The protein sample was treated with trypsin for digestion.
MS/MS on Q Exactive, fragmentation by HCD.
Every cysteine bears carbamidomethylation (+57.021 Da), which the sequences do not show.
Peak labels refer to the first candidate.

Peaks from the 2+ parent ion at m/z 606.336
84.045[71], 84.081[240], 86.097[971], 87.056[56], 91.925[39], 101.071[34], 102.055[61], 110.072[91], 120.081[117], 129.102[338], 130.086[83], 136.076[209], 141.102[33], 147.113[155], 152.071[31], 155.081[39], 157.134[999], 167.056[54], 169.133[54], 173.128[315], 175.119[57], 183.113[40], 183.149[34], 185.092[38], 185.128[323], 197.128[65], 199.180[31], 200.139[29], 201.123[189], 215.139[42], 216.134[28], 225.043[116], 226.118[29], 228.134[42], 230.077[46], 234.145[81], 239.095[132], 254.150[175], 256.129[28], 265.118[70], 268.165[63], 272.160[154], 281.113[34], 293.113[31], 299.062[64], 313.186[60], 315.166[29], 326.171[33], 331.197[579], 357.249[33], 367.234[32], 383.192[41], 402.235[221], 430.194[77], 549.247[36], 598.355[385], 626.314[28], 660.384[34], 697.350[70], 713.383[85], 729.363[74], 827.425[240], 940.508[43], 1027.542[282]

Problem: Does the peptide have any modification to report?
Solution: No, there is none to report.

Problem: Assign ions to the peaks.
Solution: 147.113 -> y1 +K, 234.145 -> y2 +S, 331.197 -> y3 +P, 402.235 -> y4 +A, 598.355 -> y6 +PV, 713.383 -> y7 +D, 827.425 -> y8 +N, 940.508 -> y9 +L, 1027.542 -> y10 +S, 185.128 -> b2 +AI, 272.160 -> b3 +S, 129.102 -> y1-H2O, 130.086 -> y1-NH3, 216.134 -> y2-H2O, 313.186 -> y3-H2O, 254.150 -> b3-H2O, 367.234 -> b4-H2O, 157.134 -> a2, 169.133 -> internal PV-CO, 173.128 -> internal IS-CO, 183.113 -> internal IS-H2O, 185.092 -> internal PS, 197.128 -> internal PV, 200.139 -> internal LN-CO, 201.123 -> internal IS, 228.134 -> internal LN, 230.077 -> internal ND, 256.129 -> internal APS, 268.165 -> internal PVA, 315.166 -> internal SLN, 383.192 -> internal DPVA, 430.194 -> internal SLND, 84.081 -> imm(K-NH3), 86.097 -> imm(L/I), 87.056 -> imm(N)

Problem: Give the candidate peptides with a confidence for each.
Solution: AISLNDPVAPSK
Match probability: 99%
Next best: none close

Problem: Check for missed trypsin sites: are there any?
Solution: Missed sites: 0.

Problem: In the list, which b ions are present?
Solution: b2 and b3.

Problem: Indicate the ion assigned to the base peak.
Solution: At m/z 157.134: a2, corresponding to the first 2 residues (AI), charge 1+, minus CO.